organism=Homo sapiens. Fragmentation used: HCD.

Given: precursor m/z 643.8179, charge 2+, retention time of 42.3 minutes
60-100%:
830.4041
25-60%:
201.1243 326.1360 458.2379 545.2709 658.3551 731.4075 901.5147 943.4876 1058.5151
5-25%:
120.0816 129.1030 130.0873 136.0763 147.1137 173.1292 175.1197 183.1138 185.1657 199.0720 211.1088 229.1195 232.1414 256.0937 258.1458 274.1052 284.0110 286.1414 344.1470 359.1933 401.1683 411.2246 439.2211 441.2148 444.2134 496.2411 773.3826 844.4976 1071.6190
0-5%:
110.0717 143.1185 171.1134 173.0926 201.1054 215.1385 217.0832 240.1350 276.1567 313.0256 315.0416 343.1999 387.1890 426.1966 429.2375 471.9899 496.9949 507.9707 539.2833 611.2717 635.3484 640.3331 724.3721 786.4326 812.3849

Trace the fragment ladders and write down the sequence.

Precursor m/z = 643.8179, charge = 2+, neutral mass = 1285.621 Da.

y ions, from the C-terminus, starting at water plus a proton (19.018):
y1 175.1197: +156.1019 = R
y2 232.1414: +57.0217 = G
y4 458.2379: +226.0965 = a gap that may be E + P (this step gives no order)
y5 545.2709: +87.0330 = S
y6 658.3551: +113.0842 = L/I
y7 773.3826: +115.0275 = D
y8 830.4041: +57.0215 = G
y9 943.4876: +113.0835 = L/I
y10 1058.5151: +115.0275 = D
Taking the last y ion from MH+ leaves 228.11 = a gap that may be D + L/I, or E + V (this step gives no order)

Starting from a proton (1.007), the b series reads from the N-terminus:
b2 229.1195: +228.1122 = a gap that may be D + L/I, or E + V, or M + P (this step gives no order)
b3 344.1470: +115.0275 = D

Partial sequence: (228.1122 Da)DLGDLS(226.0965 Da)GR. Each L may be isoleucine.

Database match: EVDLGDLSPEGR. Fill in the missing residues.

- EV: calculated 228.111, observed 228.1122
- PE: calculated 226.095, observed 226.0965
The peptide's calculated mass is 1285.615 Da.

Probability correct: 99%
Assigned peaks:
  143.12 int LG-CO
  171.11 int LG
  175.12 y1
  201.12 a2
  211.11 b2-H2O
  229.12 b2
  232.14 y2
  286.14 int DLG
  326.14 b3-H2O
  344.15 b3
  401.17 int DLGD
  439.22 b4-H2O
  441.21 y4-NH3
  458.24 y4
  496.24 b5-H2O
  545.27 y5
  611.27 b6-H2O
  658.36 y6
  773.38 y7
  830.40 y8
  943.49 y9
  1058.52 y10